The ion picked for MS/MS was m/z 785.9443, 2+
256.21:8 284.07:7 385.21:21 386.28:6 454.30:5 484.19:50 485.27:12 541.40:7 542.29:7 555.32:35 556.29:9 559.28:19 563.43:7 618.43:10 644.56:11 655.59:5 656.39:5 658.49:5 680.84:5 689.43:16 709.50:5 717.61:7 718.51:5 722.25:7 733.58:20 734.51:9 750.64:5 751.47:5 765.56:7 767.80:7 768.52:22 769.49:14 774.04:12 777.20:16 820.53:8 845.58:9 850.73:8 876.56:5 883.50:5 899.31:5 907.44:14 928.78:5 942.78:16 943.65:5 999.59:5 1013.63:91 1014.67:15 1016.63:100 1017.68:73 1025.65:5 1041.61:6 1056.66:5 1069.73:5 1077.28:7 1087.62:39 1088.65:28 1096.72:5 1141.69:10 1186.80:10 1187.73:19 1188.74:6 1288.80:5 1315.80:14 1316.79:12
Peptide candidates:
  (+57.02)-VVEVAPSVGLSSTLR (prob. 0.40)
Precursor neutral mass: 1569.874 Da
Annotated peaks: 256.21 b2, 385.21 b3, 386.28 b3 M+1, 484.19 b4, 485.27 b4 M+1, 555.32 b5, 556.29 b5 M+1, 563.43 y5, 733.58 y7, 734.51 y7 M+1, 777.20 precursor-H2O²⁺, 820.53 b8-H2O, 999.59 y10-NH3, 1016.63 y10, 1017.68 y10 M+1, 1069.73 y11-H2O, 1087.62 y11, 1088.65 y11 M+1, 1186.80 y12, 1315.80 y13, 1316.79 y13 M+1

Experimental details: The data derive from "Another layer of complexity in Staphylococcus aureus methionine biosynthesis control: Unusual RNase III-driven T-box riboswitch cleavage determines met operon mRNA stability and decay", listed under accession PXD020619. Source organism: Staphylococcus aureus subsp. aureus str. Newman. Conditions of this sample: strain: Newman; material: cells; medium: chemically defined medium without methionine; treatment: methionine addition after methionine deprivation; dose: 10 mM methionine; time: 240 min after methionine addition; method: Orbitrap Elite, label-free. Digestion protease: trypsin. Peptides were fragmented with CID. Fragment m/z values are accurate only to about 0.5.